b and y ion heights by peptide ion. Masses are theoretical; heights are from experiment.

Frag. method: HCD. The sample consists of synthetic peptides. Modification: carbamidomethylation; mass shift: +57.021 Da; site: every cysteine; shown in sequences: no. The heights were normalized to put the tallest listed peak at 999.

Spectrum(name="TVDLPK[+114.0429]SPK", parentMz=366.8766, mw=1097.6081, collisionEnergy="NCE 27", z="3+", mz_values=np.array([147.113, 201.123, 244.166, 316.150, 331.198, 335.698, 392.240, 429.234, 573.336, 670.388, 783.472, 898.499]), intensity_values=np.array([90, 999, 150, 240, 240, 729, 70, 40, 110, 779, 30, 30]), ion=["y1", "b2", "y2", "b3", "y3", "y5++", "y6++", "b4", "y4", "y5", "y6", "y7"])

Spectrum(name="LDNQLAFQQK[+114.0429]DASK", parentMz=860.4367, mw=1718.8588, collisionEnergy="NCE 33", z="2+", mz_values=np.array([147.113, 229.118, 234.145, 305.182, 343.161, 420.209, 471.220, 584.304, 655.341, 662.347, 790.405, 918.464, 1065.532, 1136.569, 1249.654]), intensity_values=np.array([90, 160, 160, 110, 190, 180, 340, 100, 60, 270, 230, 280, 619, 999, 410]), ion=["y1", "b2", "y2", "y3", "b3", "y4", "b4", "b5", "b6", "y5", "y6", "y7", "y8", "y9", "y10"])

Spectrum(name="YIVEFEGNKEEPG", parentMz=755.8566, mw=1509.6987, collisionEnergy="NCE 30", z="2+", mz_values=np.array([173.092, 277.155, 302.135, 376.223, 505.266, 559.272, 652.334, 673.315, 730.337, 781.377, 859.379, 1006.448, 1135.490, 1209.579, 1234.559, 1338.621]), intensity_values=np.array([999, 549, 10, 100, 60, 60, 20, 20, 80, 20, 60, 100, 80, 60, 100, 190]), ion=["y2", "b2", "y3", "b3", "b4", "y5", "b5", "y6", "y7", "b6", "y8", "y9", "y10", "b10", "y11", "b11"])

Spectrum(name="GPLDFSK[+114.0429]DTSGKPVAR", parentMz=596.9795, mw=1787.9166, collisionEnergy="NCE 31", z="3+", mz_values=np.array([155.081, 175.119, 221.642, 246.156, 268.166, 357.716, 383.193, 408.240, 442.277, 465.754, 530.261, 570.372, 586.823, 627.394, 630.339, 703.873, 714.426, 761.386, 772.391, 815.473, 817.928, 930.500]), intensity_values=np.array([619, 80, 20, 40, 140, 40, 150, 180, 659, 50, 40, 50, 170, 150, 529, 639, 130, 999, 30, 120, 480, 170]), ion=["b2", "y1", "y4++", "y2", "b3", "y7++", "b4", "y8++", "y4", "y9++", "b5", "y5", "y10++", "y6", "y11++", "y12++", "y7", "y13++", "b14++", "y8", "y14++", "y9"])

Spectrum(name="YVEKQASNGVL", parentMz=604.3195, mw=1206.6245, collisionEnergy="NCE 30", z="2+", mz_values=np.array([132.102, 231.170, 263.139, 288.192, 392.182, 460.727, 489.238, 520.277, 560.304, 648.335, 719.372, 806.404, 816.457, 920.447, 945.500, 977.469, 1076.537]), intensity_values=np.array([340, 170, 639, 50, 120, 140, 769, 60, 50, 110, 160, 90, 80, 80, 330, 999, 90]), ion=["y1", "y2", "b2", "y3", "b3", "b8++", "b9++", "b4", "y6", "b5", "b6", "b7", "y8", "b8", "y9", "b9", "b10"])

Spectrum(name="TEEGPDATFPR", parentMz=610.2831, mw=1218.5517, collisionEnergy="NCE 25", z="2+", mz_values=np.array([175.119, 231.098, 272.172, 360.140, 402.206, 417.162, 419.240, 430.717, 495.238, 520.288, 559.759, 591.325, 629.241, 700.278, 706.352, 801.326, 803.405, 860.426, 948.395, 989.469, 1118.511]), intensity_values=np.array([30, 999, 280, 270, 180, 130, 210, 80, 220, 250, 40, 170, 20, 30, 50, 20, 430, 709, 20, 749, 10]), ion=["y1", "b2", "y2", "b3", "y7++", "b4", "y3", "y8++", "y9++", "y4", "y10++", "y5", "b6", "b7", "y6", "b8", "y7", "y8", "b9", "y9", "y10"])

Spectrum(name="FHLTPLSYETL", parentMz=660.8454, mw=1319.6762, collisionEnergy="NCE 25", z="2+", mz_values=np.array([132.102, 233.150, 285.135, 362.192, 398.219, 480.253, 499.266, 525.255, 544.774, 595.298, 612.288, 709.403, 796.435, 822.424, 923.472, 959.499, 1088.541, 1189.589]), intensity_values=np.array([150, 839, 200, 80, 120, 80, 350, 40, 350, 430, 40, 250, 300, 120, 20, 380, 999, 120]), ion=["y1", "y2", "b2", "y3", "b3", "b8++", "b4", "y4", "b9++", "b10++", "y5", "b6", "b7", "y7", "y8", "b8", "b9", "b10"])

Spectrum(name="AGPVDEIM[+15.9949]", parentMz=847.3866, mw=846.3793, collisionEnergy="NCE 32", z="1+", mz_values=np.array([166.053, 226.119, 279.137, 325.187, 440.214, 523.207, 569.257, 682.341, 719.328]), intensity_values=np.array([999, 430, 669, 450, 450, 220, 599, 260, 420]), ion=["y1", "b3", "y2", "b4", "b5", "y4", "b6", "b7", "y6"])

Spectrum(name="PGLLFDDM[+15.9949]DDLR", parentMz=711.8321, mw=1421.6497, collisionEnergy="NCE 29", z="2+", mz_values=np.array([155.081, 175.119, 268.166, 288.203, 381.250, 403.230, 518.257, 521.711, 528.318, 578.253, 634.795, 643.345, 663.306, 665.292, 758.372, 780.319, 895.346, 1020.434, 1042.415, 1135.461, 1155.499, 1268.583, 1325.604]), intensity_values=np.array([480, 70, 999, 569, 330, 90, 30, 40, 110, 30, 20, 110, 10, 110, 50, 180, 340, 20, 599, 120, 260, 50, 100]), ion=["b2", "y1", "b3", "y2", "b4", "y3", "y4", "y8++", "b5", "y9++", "y10++", "b6", "y11++", "y5", "b7", "y6", "y7", "b9", "y8", "b10", "y9", "y10", "y11"])

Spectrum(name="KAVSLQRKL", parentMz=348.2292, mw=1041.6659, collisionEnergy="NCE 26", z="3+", mz_values=np.array([132.102, 200.139, 260.197, 272.682, 299.208, 329.224, 372.740, 386.240, 392.245, 416.298, 422.274, 456.293, 457.793, 499.324, 544.357, 657.441, 744.473, 783.484, 843.541]), intensity_values=np.array([60, 20, 40, 30, 30, 70, 549, 110, 50, 160, 390, 40, 999, 40, 460, 200, 919, 60, 10]), ion=["y1", "b2", "y2", "y4++", "b3", "y5++", "y6++", "b4", "b7++", "y3", "y7++", "b8++", "y8++", "b5", "y4", "y5", "y6", "b7", "y7"])

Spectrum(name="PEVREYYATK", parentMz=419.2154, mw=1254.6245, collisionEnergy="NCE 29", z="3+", mz_values=np.array([147.113, 227.103, 248.160, 306.161, 319.198, 387.693, 465.738, 469.224, 482.261, 504.743, 515.272, 579.793, 774.367, 937.441, 1008.479]), intensity_values=np.array([619, 220, 290, 50, 160, 380, 30, 280, 120, 140, 669, 999, 350, 380, 280]), ion=["y1", "b2", "y2", "b5++", "y3", "b6++", "y7++", "b7++", "y4", "b8++", "y8++", "y9++", "y6", "b7", "b8"])

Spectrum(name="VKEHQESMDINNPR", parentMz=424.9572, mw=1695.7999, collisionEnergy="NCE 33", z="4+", mz_values=np.array([136.589, 175.119, 228.171, 272.172, 311.669, 357.213, 376.190, 386.215, 419.706, 485.227, 494.272, 500.258, 542.740, 599.282, 613.342, 622.331, 751.373, 838.405, 969.446, 1084.473]), intensity_values=np.array([73, 426, 44, 999, 15, 29, 59, 485, 323, 132, 103, 691, 823, 29, 44, 59, 73, 73, 29, 176]), ion=["y2++", "y1", "b2", "y2", "b5++", "b3", "b6++", "y3", "b7++", "b8++", "b4", "y4", "b9++", "b10++", "y5", "b5", "b6", "b7", "b8", "b9"])

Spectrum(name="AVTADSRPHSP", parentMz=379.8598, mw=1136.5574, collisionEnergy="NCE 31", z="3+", mz_values=np.array([116.071, 171.113, 203.103, 340.677, 433.709, 437.214, 484.233, 680.347, 795.374, 866.411, 967.459]), intensity_values=np.array([999, 539, 759, 150, 120, 70, 300, 460, 739, 290, 80]), ion=["y1", "b2", "y2", "y6++", "y8++", "y4", "y9++", "y6", "y7", "y8", "y9"])